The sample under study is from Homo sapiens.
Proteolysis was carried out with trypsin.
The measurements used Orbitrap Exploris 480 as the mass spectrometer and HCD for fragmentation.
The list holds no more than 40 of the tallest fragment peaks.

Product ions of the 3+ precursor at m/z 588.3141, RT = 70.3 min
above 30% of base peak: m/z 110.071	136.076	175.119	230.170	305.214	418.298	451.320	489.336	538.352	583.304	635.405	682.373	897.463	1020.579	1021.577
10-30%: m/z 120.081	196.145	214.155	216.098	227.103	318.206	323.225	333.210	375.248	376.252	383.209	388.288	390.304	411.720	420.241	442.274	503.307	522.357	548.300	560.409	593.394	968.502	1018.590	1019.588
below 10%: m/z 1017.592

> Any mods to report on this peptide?
Yes, this peptide carries a TMTpro tag on the N-terminus, carbamidomethylation on C8 and a TMTpro tag on K11.

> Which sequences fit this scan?
1. (tmtpro)-DYVTGGAC(cam)PSK(tmtpro), firm, 99%

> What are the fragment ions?
Imm-Y 136.076
int TGG 216.098
tag ion 305.214
y3^2+ 318.206
b1 420.241
y1 451.320
y2 538.352
b2 583.304
y3 635.405
b3 682.373
b6 897.463
b7 968.502